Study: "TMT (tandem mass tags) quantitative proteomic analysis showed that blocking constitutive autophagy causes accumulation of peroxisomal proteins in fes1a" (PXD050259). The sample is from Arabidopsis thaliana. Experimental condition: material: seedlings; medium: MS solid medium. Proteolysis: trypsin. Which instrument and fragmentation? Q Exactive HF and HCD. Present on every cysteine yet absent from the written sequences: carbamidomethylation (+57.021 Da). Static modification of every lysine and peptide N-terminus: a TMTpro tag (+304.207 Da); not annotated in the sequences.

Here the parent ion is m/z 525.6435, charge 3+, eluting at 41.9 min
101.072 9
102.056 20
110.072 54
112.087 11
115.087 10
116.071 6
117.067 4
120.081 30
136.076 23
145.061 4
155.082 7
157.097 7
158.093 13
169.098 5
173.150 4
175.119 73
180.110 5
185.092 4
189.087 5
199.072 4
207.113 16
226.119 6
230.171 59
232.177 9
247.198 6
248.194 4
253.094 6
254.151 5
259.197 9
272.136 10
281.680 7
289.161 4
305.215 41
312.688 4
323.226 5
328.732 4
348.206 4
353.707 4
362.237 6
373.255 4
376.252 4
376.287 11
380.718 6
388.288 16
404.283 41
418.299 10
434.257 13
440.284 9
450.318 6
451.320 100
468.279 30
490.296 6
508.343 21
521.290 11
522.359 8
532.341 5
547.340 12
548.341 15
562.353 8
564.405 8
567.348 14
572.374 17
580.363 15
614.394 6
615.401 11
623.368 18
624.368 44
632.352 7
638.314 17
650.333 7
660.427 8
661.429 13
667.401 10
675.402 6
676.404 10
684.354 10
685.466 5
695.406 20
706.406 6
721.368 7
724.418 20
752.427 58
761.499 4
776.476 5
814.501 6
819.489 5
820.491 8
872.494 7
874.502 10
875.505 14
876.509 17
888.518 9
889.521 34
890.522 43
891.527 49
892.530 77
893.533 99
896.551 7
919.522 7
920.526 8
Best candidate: YVGAGVGSEK, 90%
Mods: only the fixed ones
Formula: C58[13C]14H117N13[15N]4O21
Theoretical neutral mass: 1573.8961 Da
Precursor error: +8.0 ppm
Intensity explained: 27%
Bonds covered: 9 of 9
Precursor neutral mass: 1573.909 Da
Residues the ladder does not order: none
What each peak is: 102.056 = Imm-E, 136.076 = Imm-Y, 281.680 = y2-H2O(2+), 305.215 = tag ion, 353.707 = y4-H2O(2+), 440.284 = a1, 451.320 = y1, 468.279 = b1, 562.353 = y2-H2O, 567.348 = b2, 580.363 = y2, 624.368 = b3, 667.401 = y3, 695.406 = b4, 706.406 = y4-H2O, 724.418 = y4, 752.427 = b5